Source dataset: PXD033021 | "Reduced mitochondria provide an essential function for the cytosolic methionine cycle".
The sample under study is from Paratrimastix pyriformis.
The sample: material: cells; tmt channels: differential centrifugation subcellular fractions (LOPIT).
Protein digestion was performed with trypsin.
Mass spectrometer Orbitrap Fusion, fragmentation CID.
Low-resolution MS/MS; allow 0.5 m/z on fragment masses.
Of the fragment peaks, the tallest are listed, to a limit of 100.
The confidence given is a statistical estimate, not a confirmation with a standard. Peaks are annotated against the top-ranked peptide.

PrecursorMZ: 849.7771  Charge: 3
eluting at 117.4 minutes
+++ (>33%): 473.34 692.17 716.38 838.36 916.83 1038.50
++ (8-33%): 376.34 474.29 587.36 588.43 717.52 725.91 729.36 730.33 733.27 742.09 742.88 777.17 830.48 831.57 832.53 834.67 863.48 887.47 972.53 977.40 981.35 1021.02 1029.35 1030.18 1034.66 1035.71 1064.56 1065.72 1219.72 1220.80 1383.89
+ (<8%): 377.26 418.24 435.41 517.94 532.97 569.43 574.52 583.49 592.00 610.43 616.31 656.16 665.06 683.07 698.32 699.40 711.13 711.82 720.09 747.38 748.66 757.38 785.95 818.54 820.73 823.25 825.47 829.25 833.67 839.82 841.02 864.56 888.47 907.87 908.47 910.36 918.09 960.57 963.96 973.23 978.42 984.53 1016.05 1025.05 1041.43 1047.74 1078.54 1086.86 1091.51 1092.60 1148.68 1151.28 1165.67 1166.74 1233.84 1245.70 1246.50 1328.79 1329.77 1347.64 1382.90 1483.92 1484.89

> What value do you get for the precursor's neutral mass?
A neutral mass of 2546.309 Da follows from (m/z − 1.00728) × 3.

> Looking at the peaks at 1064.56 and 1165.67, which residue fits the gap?
The spacing of 101.11 matches threonine (T), whose residue mass is 101.05.

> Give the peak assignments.
376.34  y(1) +K[TMT6plex]
473.34  y(2) +P
587.36  y(3) +N
716.38  y(4) +E
863.48  y(5) +F
977.40  y(6) +N
1064.56  y(7) +S
1165.67  y(8) +T
1328.79  y(9) +Y
757.38  y(11)++ +GQ
418.24  b(2) +[TMT6plex]-TS
616.31  b(4) +PT
830.48  b(6) +LT
887.47  b(7) +G
1034.66  b(8) +F
1091.51  b(9) +G
1219.72  b(10) +Q
610.43  b(10)++
692.17  b(11)++ +Y
742.88  b(12)++ +T
785.95  b(13)++ +S
916.83  b(15)++ +NF
981.35  b(16)++ +E
699.40  y(4)-NH3
777.17  b(13)-H2O++
729.36  b(5) or y(10)++
377.26  y(1) isotope
474.29  y(2) isotope
588.43  y(3) isotope
717.52  y(4) isotope
831.57  b(6) isotope
864.56  y(5) isotope
888.47  b(7) isotope
1035.71  b(8) isotope
1092.60  b(9) isotope
1220.80  b(10) isotope

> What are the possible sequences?
[TMT6plex]-TSPTLTGFGQYTSNFENPK[TMT6plex] - near certain, 99%

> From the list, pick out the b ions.
b2, b4, b6, b7, b8, b9, b10, b11, b12, b13, b15 and b16.

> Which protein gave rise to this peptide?
U1 small nuclear ribonucleoprotein 70 kDa (PAPYR_979, A0ABQ8UT90), residues 30 to 48.

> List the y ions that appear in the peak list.
y1, y2, y3, y4, y5, y6, y7, y8, y9 and y11.